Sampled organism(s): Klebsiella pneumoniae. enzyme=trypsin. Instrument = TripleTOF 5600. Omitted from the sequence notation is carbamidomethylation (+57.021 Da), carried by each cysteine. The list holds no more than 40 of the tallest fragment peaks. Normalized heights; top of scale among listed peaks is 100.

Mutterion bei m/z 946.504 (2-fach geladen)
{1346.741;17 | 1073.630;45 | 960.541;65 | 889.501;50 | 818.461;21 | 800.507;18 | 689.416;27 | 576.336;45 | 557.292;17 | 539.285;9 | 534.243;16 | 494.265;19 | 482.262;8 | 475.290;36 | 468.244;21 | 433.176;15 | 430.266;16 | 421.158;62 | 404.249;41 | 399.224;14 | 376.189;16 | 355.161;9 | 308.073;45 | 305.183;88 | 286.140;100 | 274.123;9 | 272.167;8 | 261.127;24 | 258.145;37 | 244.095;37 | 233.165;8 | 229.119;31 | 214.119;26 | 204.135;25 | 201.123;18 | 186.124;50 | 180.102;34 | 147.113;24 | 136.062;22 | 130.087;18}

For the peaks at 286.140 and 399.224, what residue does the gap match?
Here the gap is 113.084, a match for leucine or isoleucine (L/I) with its residue mass of 113.084.

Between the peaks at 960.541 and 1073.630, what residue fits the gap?
For a gap of 113.089, the match is leucine or isoleucine (L/I), with residue mass 113.084.

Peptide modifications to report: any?
Yes (oxidation on M5).

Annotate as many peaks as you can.
147.113: y1 +K | 204.135: y2 +G | 305.183: y3 +T | 404.249: y4 +V | 475.290: y5 +A | 576.336: y6 +T | 689.416: y7 +I | 818.461: y8 +E | 889.501: y9 +A | 960.541: y10 +A | 1073.630: y11 +L | 1346.741: y13 +CL | 286.140: b3 +DGI | 399.224: b4 +I | 130.087: y1-17 | 186.124: y2-18 | 482.262: b5-64 | 258.145: a3 | 201.123: internal-VT | 261.127: internal-IM(ox) | 274.123: internal-CL | 308.073: internal-M(ox)C | 421.158: internal-IM(ox)C | 534.243: internal-IIM(ox)C

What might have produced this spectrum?
DGIIM(ox)CLLAAEITAVTGK
Probability: 0.90
Also possible: none

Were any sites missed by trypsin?
There are none.

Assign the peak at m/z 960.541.
Identity of m/z 960.541: y10 - the last 10 residues (AAEITAVTGK), charge 1+.

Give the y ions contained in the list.
y1, y2, y3, y4, y5, y6, y7, y8, y9, y10, y11 and y13.